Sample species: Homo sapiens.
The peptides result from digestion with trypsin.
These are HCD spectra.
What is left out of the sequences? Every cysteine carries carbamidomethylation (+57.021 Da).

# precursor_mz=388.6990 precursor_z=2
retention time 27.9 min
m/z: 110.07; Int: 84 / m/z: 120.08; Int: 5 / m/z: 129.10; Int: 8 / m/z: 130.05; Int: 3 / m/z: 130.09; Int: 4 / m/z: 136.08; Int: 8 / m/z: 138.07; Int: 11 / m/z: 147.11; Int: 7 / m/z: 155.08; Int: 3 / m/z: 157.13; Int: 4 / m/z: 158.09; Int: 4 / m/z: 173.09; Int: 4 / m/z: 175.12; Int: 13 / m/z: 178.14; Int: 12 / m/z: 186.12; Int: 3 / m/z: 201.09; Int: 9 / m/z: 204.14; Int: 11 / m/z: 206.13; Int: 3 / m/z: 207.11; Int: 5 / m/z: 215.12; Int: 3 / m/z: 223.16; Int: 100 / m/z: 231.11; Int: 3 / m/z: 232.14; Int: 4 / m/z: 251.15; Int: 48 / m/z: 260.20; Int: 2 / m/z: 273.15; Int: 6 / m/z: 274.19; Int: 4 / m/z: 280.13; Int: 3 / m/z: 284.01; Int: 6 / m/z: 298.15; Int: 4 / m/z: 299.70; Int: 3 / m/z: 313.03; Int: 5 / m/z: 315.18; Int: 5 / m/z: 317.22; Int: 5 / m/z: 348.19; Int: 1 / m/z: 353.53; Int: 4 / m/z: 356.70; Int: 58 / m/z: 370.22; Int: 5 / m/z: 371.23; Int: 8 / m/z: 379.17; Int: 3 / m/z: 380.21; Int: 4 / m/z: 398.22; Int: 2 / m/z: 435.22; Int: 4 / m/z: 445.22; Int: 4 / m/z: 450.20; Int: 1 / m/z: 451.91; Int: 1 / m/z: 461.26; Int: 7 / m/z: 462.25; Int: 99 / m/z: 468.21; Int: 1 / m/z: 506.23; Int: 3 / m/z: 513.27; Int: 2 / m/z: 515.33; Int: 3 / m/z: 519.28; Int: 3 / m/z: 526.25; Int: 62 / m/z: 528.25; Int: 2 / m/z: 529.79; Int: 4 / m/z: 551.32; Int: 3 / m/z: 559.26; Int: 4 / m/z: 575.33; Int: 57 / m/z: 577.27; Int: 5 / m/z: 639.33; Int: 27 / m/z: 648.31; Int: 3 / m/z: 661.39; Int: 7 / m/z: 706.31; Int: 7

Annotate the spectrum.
[(110.07, "imm(H)"), (120.08, "imm(F)"), (158.09, "y1-NH3+"), (175.12, "y1+"), (215.12, "y2-NH3+"), (223.16, "a2+"), (232.14, "y2+"), (251.15, "b2+"), (315.18, "y3-CH4SO+"), (356.70, "p-CH4SO++"), (380.21, "b3-H2O+"), (398.22, "b3+"), (462.25, "y4-CH4SO+"), (526.25, "y4+"), (575.33, "y5-CH4SO+"), (639.33, "y5+")]

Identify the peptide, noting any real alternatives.
#1 HIFM[Oxidation]GR (0.99)

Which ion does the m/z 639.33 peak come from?
At m/z 639.33 the ion is y5+, which denotes the last 5 residues (IFMGR), charge 1+.

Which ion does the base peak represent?
Peak at m/z 223.16, assigned a2+: the first 2 residues (HI), charge 1+, minus CO.

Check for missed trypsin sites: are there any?
No site was missed.